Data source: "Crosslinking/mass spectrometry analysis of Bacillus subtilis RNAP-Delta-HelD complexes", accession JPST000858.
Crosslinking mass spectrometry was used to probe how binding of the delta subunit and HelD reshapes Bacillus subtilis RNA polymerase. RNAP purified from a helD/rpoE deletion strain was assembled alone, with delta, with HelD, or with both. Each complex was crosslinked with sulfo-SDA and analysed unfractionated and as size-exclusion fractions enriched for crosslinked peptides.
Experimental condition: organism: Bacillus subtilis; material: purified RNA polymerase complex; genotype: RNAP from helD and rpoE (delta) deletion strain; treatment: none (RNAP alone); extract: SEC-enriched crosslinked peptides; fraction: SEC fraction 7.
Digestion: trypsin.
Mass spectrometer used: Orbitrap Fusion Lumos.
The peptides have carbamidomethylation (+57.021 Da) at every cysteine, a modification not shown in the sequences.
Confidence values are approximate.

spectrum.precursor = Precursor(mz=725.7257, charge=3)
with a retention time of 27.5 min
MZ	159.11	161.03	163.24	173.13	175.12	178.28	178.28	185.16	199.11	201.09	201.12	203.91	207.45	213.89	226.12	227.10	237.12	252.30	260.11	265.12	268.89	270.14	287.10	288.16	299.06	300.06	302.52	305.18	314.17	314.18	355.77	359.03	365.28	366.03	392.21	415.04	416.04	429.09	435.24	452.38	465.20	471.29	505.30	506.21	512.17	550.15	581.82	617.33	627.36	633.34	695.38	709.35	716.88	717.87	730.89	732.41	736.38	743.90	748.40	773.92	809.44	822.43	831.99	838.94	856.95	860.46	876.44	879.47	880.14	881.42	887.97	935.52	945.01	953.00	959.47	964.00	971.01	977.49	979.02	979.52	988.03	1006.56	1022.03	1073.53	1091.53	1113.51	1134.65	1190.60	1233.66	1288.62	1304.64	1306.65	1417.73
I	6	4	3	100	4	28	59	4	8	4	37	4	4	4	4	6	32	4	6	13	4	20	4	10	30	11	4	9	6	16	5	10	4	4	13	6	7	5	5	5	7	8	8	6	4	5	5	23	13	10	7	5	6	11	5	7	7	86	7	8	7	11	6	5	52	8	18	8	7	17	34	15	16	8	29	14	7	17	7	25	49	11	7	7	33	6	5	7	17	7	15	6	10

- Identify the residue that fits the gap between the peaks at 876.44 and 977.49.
  The observed gap, 101.05, agrees with the residue mass of threonine (T), 101.05.

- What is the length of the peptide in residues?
  21 residues in total.

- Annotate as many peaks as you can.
  305.18	y3 +SAK
392.21	y4 +S
505.30	y5 +I
876.44	y8 +ENQ
977.49	y9 +T
1091.53	y10 +N
1190.60	y11 +V
1304.64	y12 +N
1417.73	y13 +I
887.97	y17++
988.03	y19++ +SL
201.12	b2 +SI
288.16	b3 +S
979.52	b19++
1073.53	y10-H2O
979.02	y19-H2O++
270.14	b3-H2O
173.13	a2

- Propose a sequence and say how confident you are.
  SISLGTAKINVNTENQISSAK
Posterior probability: 0.99
Other possibilities: none in contention